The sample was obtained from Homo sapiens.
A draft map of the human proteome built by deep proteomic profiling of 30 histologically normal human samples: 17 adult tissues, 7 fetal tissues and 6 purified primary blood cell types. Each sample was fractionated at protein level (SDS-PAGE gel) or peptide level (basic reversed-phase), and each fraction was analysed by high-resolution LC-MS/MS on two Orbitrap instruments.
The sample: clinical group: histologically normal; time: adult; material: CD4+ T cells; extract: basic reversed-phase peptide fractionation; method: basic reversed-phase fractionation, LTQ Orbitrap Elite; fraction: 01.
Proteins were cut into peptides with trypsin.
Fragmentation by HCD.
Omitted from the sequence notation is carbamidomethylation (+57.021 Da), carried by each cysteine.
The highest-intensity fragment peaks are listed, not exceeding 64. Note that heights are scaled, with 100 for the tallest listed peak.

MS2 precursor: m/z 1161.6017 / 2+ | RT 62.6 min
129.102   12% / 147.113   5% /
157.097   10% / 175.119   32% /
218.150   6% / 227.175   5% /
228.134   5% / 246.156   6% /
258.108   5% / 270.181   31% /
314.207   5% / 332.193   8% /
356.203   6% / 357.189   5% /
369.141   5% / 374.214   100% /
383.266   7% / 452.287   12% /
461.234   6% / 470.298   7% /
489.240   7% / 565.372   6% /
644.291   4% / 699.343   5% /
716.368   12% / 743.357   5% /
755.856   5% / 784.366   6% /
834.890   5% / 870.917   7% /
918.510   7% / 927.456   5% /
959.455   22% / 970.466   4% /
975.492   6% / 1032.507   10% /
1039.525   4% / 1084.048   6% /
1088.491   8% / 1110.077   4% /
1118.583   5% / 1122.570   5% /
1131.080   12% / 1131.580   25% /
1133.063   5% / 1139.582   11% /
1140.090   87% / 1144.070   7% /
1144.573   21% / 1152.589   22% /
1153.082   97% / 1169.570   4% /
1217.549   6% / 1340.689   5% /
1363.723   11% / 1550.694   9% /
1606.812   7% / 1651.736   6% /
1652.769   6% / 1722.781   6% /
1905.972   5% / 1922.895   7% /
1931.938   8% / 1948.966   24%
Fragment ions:
| m/z | ion |
|---|---|
| 175.119 | y1 +R |
| 246.156 | y2 +A |
| 374.214 | y3 +Q |
| 489.240 | y4 +D |
| 716.368 | y6 +NL |
| 959.455 | y9 +GGE |
| 1088.491 | y10 +E |
| 1217.549 | y11 +E |
| 755.856 | y13 2+ +HR |
| 784.366 | y14 2+ +G |
| 834.890 | y15 2+ +T |
| 970.466 | y18 2+ +SLA |
| 157.097 | b1 +[+43.0058]-I |
| 270.181 | b2 +L |
| 383.266 | b3 +I |
| 470.298 | b4 +S |
| 1363.723 | b12 |
| 1606.812 | b15 +GGE |
| 1948.966 | b18 +NLD |
| 356.203 | y3-H2O |
| 357.189 | y3-NH3 |
| 699.343 | y6-NH3 |
| 1550.694 | y14-NH3 |
| 1651.736 | y15-NH3 |
| 1722.781 | y16-NH3 |
| 1922.895 | y18-NH3 |
| 452.287 | b4-H2O |
| 565.372 | b5-H2O |
| 1931.938 | b18-NH3 |
| 129.102 | a1 |
| 1152.589 | prec-H2O 2+ |
| 1153.082 | prec-NH3 2+ |
| 227.175 | int. LI |
| 228.134 | int. NL |
| 314.207 | int. LIS |
Candidate sequences:
#1 [+43.0058]-ILISLATGHREEGGENLDQAR [fairly confident]
Mods: carbamylation on the N-terminus
Formula: C96H160N32O35
Precursor error: +7.1 ppm
Intensity explained: 64%
Species: Homo sapiens
Neutral mass: 2321.189 Da